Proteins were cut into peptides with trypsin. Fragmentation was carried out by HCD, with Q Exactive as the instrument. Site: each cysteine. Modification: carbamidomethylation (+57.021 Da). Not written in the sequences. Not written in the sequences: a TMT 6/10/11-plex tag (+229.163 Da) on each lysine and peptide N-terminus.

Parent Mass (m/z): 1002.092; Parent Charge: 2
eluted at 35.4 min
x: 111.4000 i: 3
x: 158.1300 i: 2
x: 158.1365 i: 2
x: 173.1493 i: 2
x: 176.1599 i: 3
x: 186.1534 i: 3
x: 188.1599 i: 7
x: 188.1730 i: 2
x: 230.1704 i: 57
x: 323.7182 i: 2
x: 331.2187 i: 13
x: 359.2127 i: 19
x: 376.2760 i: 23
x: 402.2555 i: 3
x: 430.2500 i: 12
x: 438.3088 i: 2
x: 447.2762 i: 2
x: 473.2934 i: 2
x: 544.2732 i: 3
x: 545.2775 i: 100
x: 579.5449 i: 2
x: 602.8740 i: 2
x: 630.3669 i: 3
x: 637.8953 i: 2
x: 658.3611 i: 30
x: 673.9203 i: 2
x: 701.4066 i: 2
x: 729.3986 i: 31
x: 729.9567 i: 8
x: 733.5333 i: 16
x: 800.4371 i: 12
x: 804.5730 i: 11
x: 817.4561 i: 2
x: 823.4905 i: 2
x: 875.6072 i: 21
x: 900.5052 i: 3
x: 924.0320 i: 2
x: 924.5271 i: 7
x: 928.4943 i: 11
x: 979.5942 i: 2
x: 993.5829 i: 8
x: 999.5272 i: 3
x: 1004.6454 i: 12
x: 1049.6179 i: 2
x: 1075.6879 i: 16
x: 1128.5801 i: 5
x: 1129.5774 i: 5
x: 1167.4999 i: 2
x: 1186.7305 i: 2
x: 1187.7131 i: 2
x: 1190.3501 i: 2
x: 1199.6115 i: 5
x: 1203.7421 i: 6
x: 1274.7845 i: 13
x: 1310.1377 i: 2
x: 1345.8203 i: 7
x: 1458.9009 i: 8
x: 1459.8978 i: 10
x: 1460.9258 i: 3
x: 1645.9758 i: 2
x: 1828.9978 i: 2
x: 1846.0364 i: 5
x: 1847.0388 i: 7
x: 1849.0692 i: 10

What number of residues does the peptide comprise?
Residue count: 13.

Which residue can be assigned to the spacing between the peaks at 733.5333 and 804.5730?
The separation is 71.0397, consistent with alanine (A) at residue mass 71.0371.

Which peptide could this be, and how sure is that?
EADLAAQAEAAKK
Confidence: confident
Other contenders: none found

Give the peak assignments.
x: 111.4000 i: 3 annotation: n/a
x: 158.1300 i: 2 annotation: n/a
x: 158.1365 i: 2 annotation: n/a
x: 173.1493 i: 2 annotation: n/a
x: 176.1599 i: 3 annotation: n/a
x: 186.1534 i: 3 annotation: n/a
x: 188.1599 i: 7 annotation: n/a
x: 188.1730 i: 2 annotation: n/a
x: 230.1704 i: 57 annotation: whole tag
x: 323.7182 i: 2 annotation: n/a
x: 331.2187 i: 13 annotation: a1+
x: 359.2127 i: 19 annotation: b1+
x: 376.2760 i: 23 annotation: y1+
x: 402.2555 i: 3 annotation: a2+
x: 430.2500 i: 12 annotation: b2+
x: 438.3088 i: 2 annotation: n/a
x: 447.2762 i: 2 annotation: n/a
x: 473.2934 i: 2 annotation: n/a
x: 544.2732 i: 3 annotation: n/a
x: 545.2775 i: 100 annotation: b3+
x: 579.5449 i: 2 annotation: n/a
x: 602.8740 i: 2 annotation: n/a
x: 630.3669 i: 3 annotation: a4+
x: 637.8953 i: 2 annotation: y8++
x: 658.3611 i: 30 annotation: b4+
x: 673.9203 i: 2 annotation: n/a
x: 701.4066 i: 2 annotation: a5+
x: 729.3986 i: 31 annotation: b5+
x: 729.9567 i: 8 annotation: y10++
x: 733.5333 i: 16 annotation: y2+
x: 800.4371 i: 12 annotation: b6+
x: 804.5730 i: 11 annotation: y3+
x: 817.4561 i: 2 annotation: n/a
x: 823.4905 i: 2 annotation: n/a
x: 875.6072 i: 21 annotation: y4+
x: 900.5052 i: 3 annotation: a7+
x: 924.0320 i: 2 annotation: n/a
x: 924.5271 i: 7 annotation: n/a
x: 928.4943 i: 11 annotation: b7+
x: 979.5942 i: 2 annotation: n/a
x: 993.5829 i: 8 annotation: p-NH3++
x: 999.5272 i: 3 annotation: b8+
x: 1004.6454 i: 12 annotation: y5+
x: 1049.6179 i: 2 annotation: n/a
x: 1075.6879 i: 16 annotation: y6+
x: 1128.5801 i: 5 annotation: b9+
x: 1129.5774 i: 5 annotation: b9+ 13C
x: 1167.4999 i: 2 annotation: n/a
x: 1186.7305 i: 2 annotation: y7-NH3+
x: 1187.7131 i: 2 annotation: n/a
x: 1190.3501 i: 2 annotation: n/a
x: 1199.6115 i: 5 annotation: b10+
x: 1203.7421 i: 6 annotation: y7+
x: 1274.7845 i: 13 annotation: y8+
x: 1310.1377 i: 2 annotation: n/a
x: 1345.8203 i: 7 annotation: y9+
x: 1458.9009 i: 8 annotation: y10+
x: 1459.8978 i: 10 annotation: y10+ 13C
x: 1460.9258 i: 3 annotation: n/a
x: 1645.9758 i: 2 annotation: n/a
x: 1828.9978 i: 2 annotation: n/a
x: 1846.0364 i: 5 annotation: n/a
x: 1847.0388 i: 7 annotation: n/a
x: 1849.0692 i: 10 annotation: n/a

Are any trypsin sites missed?
1: after K12.

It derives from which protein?
Large ribosomal subunit protein uL11m (Mrpl11, Q9CQF0), residues 180 to 192.

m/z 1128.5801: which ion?
The signal at m/z 1128.5801 is annotated b9+: the first 9 residues (EADLAAQAE), charge 1+.